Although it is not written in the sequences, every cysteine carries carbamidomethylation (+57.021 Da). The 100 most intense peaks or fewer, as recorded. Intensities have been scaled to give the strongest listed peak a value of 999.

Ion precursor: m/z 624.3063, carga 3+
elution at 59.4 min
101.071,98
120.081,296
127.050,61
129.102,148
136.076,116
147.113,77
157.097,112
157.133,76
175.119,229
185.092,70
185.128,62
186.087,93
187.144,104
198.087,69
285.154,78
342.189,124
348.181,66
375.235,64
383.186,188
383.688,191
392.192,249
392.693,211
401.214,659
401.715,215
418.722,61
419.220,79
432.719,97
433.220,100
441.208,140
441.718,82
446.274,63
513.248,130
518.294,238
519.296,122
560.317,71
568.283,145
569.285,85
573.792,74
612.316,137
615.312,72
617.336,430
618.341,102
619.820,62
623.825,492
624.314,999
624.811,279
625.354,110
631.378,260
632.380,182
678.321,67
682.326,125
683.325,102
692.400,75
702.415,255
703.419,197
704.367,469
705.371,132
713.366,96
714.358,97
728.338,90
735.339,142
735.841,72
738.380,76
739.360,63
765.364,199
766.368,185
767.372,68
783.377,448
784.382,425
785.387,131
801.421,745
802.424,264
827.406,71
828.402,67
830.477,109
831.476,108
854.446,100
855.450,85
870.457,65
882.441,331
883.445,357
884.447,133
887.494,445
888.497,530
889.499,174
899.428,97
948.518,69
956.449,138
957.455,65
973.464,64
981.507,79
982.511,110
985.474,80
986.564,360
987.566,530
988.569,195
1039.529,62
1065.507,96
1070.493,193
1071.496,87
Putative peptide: VPGMNITADGNPSGNATVR
Estimated confidence: 99%
PTMs: none
Elemental formula: C76H127N25O28S
Calculated mass: 1869.9003 Da
Precursor mass error: -1.7 ppm
Explained intensity: 25%
Bonds covered: 11 of 18
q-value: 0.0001
Precursor neutral mass: 1869.897 Da
Order not shown by the fragments: V1-I6, A8-D9, T17-V18
Fragment annotation:
* 801.421 = y8
* 401.214 = y8^2+
* 704.367 = y7
* 617.336 = y6
* 802.424 = y8 M+1
* 175.119 = y1
* 401.715 = y8^2+ M+1
* 1070.493 = b11
* 956.449 = b10
* 612.316 = b6
* 705.371 = y7 M+1
* 513.248 = int PGMNI
* 618.341 = y6 M+1
* 899.428 = b9
* 713.366 = b7
* 1071.496 = b11 M+1
* 560.317 = y5
* 957.455 = b10 M+1
* 375.235 = y3
* 446.274 = y4
Further peaks fit a co-eluting peptide: RANPENTVVGQAITLER [z=3] - b3 342.189, y4 518.294, b5 568.283, y5 631.378, b6 682.326, y6 702.415, b7 783.377, y7 830.477, b8 882.441, y8 887.494, b9 981.507, y9 986.564

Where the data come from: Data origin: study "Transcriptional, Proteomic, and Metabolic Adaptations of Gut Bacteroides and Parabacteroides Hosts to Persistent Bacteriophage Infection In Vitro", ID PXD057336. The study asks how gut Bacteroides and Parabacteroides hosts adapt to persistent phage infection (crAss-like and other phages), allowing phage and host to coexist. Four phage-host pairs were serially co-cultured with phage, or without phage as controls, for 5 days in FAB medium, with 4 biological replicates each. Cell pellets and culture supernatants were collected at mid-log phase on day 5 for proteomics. Pellets and lyophilized supernatants were lysed in SDS/TEAB, reduced with DTT, alkylated with IAA and trypsin-digested on S-Trap columns. 1D nanoLC-MS/MS ran on a 75 cm C18 column with a 140 min gradient on an Orbitrap Exploris 480, top-15 DDA. For digestion, trypsin was used. MS/MS on Orbitrap Exploris 480, fragmentation by HCD.